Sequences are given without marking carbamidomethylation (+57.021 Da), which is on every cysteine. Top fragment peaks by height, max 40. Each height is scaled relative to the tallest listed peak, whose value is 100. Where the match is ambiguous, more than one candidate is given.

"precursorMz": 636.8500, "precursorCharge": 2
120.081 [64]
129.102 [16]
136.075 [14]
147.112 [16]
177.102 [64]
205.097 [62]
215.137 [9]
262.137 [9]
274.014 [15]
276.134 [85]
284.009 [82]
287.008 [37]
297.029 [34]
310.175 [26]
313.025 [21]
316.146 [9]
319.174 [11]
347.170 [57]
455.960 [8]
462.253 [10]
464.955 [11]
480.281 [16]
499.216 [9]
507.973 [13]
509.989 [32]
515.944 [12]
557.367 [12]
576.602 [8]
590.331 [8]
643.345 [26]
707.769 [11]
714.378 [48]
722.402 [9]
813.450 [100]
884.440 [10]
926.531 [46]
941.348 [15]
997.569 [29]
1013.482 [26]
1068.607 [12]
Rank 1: GFAAIVAYGLYK
Assignment confidence: secure, 99%
Alternative assignments: n/a
Modifications: none | Elemental formula: C63H93N13O15 | Monoisotopic mass: 1271.6914 Da | Share of listed intensity explained: 63% | Observed mass: 1271.685 Da
Peak assignments: 813.45 = y7 | 276.13 = b3 | 177.10 = a2 | 120.08 = immonium F | 205.10 = b2 | 347.17 = b4 | 714.38 = y6 | 926.53 = y8 | 997.57 = y9 | 310.18 = y2 | 643.35 = y5 | 147.11 = y1 | 129.10 = y1-18 | 480.28 = y4 | 136.08 = immonium Y | 1068.61 = y10 | 319.17 = a4

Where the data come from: Species of origin: Homo sapiens. The peptide ions were fragmented by HCD.